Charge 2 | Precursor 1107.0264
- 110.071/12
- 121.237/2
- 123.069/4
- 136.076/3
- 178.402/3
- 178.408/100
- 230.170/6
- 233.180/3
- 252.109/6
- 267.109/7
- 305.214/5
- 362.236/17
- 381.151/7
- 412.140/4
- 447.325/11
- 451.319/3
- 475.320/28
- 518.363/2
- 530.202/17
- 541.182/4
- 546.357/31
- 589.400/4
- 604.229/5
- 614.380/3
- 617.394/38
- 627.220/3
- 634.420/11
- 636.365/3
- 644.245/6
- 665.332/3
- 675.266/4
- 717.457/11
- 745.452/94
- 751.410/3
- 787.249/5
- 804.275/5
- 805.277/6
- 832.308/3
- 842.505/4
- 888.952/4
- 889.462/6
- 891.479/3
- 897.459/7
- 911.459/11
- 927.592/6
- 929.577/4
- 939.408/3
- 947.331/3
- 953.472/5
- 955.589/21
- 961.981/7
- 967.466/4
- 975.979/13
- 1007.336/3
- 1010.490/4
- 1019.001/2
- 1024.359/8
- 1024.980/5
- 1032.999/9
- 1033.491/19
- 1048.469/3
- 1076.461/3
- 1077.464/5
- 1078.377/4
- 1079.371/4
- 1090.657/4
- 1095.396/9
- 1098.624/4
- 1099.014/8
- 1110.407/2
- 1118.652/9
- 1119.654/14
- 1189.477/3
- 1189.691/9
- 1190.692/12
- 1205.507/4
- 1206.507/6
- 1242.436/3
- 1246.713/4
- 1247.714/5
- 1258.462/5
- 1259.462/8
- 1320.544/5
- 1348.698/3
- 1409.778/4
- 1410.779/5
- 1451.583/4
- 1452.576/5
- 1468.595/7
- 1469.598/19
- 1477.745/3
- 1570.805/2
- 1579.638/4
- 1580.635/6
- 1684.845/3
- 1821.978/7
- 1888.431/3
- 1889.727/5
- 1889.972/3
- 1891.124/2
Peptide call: [+304.2071]-GIAAQPLYAGYC[+57.0215]NHENM
Assignment confidence: very strong, 99%
Mass error: +0.7 ppm | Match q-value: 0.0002 | From protein: Beta-hexosaminidase subunit beta (HEXB, P07686) | Residues: 540-556 | Organism: Homo sapiens | Measured neutral mass: 2212.038 Da | Residues whose order the peaks leave open: H14-M17
Explained peaks: 110.071 imm(H) | 136.076 imm(Y) | 252.109 internal NH | 267.109 internal HE | 305.214 cleaved tag | 362.236 b1 | 381.151 internal NHE | 412.140 internal C[+57.0215]NH | 447.325 a2 | 475.320 b2 | 518.363 a3 | 530.202 y4 | 541.182 internal C[+57.0215]NHE | 546.357 b3 | 589.400 a4 | 617.394 b4 | 627.220 y5-17 | 644.245 y5 | 665.332 internal PLYAGY | 717.457 a5 | 745.452 b5 | 787.249 y6-17 | 804.275 y6 | 842.505 b6 | 927.592 a7 | 955.589 b7 | 1007.336 y8-17 | 1024.359 y8 | 1078.377 y9-17 | 1079.371 y9-17 iso1 | 1090.657 a8 | 1095.396 y9 | 1118.652 b8 | 1189.691 b9 | 1190.692 b9 iso1 | 1246.713 b10 | 1247.714 b10 iso1 | 1258.462 y10 | 1409.778 b11 | 1410.779 b11 iso1 | 1451.583 y12-17 | 1452.576 y12-17 iso1 | 1468.595 y12 | 1579.638 y13-17 | 1580.635 y13-17 iso1

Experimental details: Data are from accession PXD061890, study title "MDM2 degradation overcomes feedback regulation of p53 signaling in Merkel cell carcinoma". Sampled organism(s): Homo sapiens. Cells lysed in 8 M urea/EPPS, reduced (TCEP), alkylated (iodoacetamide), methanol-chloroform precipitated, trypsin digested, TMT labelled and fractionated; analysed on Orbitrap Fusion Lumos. Proteins were proteolysed with trypsin. MS2 spectra: HCD, acquired on Orbitrap Fusion Lumos.